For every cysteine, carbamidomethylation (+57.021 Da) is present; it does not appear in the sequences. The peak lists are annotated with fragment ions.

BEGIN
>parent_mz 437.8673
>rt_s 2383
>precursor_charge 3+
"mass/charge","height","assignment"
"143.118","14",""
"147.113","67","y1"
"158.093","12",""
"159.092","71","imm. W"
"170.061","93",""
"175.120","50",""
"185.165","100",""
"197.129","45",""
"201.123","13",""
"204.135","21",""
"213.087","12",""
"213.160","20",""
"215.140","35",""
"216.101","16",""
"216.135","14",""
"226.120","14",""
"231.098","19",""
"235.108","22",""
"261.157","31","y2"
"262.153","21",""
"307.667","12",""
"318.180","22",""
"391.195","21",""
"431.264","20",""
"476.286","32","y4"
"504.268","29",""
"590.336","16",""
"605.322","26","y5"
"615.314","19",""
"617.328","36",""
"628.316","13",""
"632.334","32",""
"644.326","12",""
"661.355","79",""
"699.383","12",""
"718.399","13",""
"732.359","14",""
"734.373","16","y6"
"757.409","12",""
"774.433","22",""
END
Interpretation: WEDFEESKNK, 0.99
Elemental formula: C58H82N14O21 | Theoretical neutral mass: 1310.5779 Da | Share of listed intensity explained: 21% | Bond coverage: 5 of 9

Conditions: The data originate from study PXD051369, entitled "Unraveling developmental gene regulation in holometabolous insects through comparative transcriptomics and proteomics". The sample material stems from Bombyx mori. Sample conditions: material: whole animal; time: pupa, day 3 post-pupation; stage: pupa. Proteolysis was carried out with trypsin. Fragmentation: HCD; instrument: Orbitrap Exploris 480.